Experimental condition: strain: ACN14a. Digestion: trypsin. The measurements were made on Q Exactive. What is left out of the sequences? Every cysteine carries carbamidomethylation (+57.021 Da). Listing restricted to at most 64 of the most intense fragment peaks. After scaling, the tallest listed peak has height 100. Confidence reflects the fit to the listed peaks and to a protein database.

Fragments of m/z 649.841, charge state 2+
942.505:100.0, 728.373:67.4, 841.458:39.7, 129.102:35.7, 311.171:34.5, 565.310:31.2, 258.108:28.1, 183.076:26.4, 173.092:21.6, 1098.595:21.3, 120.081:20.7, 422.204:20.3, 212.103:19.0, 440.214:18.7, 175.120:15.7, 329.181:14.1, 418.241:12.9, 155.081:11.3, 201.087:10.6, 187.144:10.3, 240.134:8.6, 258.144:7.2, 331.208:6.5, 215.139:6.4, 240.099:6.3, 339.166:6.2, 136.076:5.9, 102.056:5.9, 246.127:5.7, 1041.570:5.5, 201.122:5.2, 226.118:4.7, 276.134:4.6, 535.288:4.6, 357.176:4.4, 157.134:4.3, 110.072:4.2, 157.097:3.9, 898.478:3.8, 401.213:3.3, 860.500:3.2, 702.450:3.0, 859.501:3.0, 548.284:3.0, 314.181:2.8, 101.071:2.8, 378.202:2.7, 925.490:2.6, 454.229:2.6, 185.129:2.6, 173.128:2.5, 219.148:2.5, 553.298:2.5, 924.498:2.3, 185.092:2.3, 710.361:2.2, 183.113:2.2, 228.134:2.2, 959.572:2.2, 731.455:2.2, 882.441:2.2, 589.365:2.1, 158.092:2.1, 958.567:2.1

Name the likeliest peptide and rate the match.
{"EAGVTLYFSGVR": "confident, 99%"}

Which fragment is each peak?
- 175.120: y1
- 331.208: y3
- 418.241: y4
- 565.310: y5
- 728.373: y6
- 841.458: y7
- 942.505: y8
- 1041.570: y9
- 1098.595: y10
- 201.087: b2
- 258.108: b3
- 357.176: b4
- 158.092: y1-NH3
- 314.181: y3-NH3
- 401.213: y4-NH3
- 548.284: y5-NH3
- 710.361: y6-H2O
- 924.498: y8-H2O
- 183.076: b2-H2O
- 240.099: b3-H2O
- 339.166: b4-H2O
- 440.214: b5-H2O
- 553.298: b6-H2O
- 102.056: a1
- 173.092: a2
- 329.181: a4
- 129.102: internal GV-CO
- 157.097: internal GV
- 173.128: internal VT-CO
- 183.113: internal VT-H2O
- 187.144: internal TL-CO
- 201.122: internal VT
- 215.139: internal TL
- 228.134: internal AGV
- 240.134: internal GVT-H2O
- 258.144: internal GVT
- 378.202: internal TLY
- 120.081: immonium F
- 136.076: immonium Y

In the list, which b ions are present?
b2, b3 and b4.

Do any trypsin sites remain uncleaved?
Missed sites: 0.